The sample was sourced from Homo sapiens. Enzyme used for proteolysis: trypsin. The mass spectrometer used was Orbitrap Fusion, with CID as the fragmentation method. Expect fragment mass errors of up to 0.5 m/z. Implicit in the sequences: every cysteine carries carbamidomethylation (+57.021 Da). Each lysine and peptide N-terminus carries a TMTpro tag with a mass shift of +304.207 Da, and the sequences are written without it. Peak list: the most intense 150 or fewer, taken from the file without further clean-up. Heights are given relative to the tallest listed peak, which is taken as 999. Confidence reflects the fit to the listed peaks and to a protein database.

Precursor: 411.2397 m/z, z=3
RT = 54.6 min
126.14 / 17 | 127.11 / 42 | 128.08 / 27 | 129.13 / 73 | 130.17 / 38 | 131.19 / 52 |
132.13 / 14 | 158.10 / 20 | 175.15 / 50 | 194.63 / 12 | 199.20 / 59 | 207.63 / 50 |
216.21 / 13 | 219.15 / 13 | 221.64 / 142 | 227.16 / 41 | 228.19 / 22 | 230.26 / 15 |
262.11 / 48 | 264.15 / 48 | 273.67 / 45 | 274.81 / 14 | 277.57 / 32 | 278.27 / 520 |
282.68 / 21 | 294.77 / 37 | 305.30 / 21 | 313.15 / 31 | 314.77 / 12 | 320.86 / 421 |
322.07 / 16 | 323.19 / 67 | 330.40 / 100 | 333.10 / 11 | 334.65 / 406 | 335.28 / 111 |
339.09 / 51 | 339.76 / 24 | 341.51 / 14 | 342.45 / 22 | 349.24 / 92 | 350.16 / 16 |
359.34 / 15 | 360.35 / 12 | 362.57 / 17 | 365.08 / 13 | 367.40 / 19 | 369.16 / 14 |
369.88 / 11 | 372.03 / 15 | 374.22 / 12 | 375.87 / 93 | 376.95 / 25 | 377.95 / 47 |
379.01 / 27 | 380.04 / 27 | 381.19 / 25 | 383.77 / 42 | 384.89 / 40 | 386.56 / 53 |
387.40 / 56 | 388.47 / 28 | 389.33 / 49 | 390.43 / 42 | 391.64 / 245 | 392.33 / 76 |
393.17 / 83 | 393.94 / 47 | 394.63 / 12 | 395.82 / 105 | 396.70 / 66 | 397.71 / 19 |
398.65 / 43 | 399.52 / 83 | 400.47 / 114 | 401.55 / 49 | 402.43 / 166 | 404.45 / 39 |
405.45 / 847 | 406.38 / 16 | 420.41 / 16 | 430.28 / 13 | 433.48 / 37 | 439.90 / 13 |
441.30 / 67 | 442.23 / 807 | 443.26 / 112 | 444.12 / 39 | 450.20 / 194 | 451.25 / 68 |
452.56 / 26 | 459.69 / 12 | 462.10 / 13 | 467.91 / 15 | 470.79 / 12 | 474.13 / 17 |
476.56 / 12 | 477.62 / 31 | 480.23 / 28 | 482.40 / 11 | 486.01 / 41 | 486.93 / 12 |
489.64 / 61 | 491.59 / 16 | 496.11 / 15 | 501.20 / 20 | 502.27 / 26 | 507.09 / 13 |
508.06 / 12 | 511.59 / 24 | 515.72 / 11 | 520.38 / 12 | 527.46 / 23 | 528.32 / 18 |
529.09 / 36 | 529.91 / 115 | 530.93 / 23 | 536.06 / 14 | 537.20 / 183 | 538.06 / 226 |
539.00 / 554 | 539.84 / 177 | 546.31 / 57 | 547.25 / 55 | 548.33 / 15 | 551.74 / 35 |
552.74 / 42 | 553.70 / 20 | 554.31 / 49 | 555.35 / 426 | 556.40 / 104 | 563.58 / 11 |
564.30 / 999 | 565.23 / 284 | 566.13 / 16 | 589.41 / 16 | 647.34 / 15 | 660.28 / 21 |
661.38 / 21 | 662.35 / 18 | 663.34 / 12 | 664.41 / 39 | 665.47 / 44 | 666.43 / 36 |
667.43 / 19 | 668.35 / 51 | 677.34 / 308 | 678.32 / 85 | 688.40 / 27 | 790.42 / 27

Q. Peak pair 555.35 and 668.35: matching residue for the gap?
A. The difference is 113.00, which corresponds to leucine or isoleucine (L/I), residue mass 113.08.

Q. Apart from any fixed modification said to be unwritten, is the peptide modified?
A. The answer is no.

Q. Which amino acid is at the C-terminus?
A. R, that is, arginine.

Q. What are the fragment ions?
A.
mz,ion
564.30,y5
405.45,precursor-H2O^3+
442.23,b1 or b5^2+
278.27,b2^2+
555.35,b2
334.65,b3^2+
677.34,y6
565.23,y5 isotope
391.64,b4^2+
450.20,y4
221.64,b1^2+
395.82,y7^2+
556.40,b2 isotope
330.40,y6-H2O^2+
349.24,y3
678.32,y6 isotope
451.25,y4 isotope
668.35,b3
175.15,y1
262.11,y2
790.42,y7
350.16,y3 isotope

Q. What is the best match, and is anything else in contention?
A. HIINTSSR (very high)

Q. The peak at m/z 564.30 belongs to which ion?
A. Peak m/z 564.30 -> y5: the last 5 residues (NTSSR), charge 1+.

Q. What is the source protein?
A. PDZ domain-containing protein 8 (PDZD8, Q8NEN9), residues 937 to 944.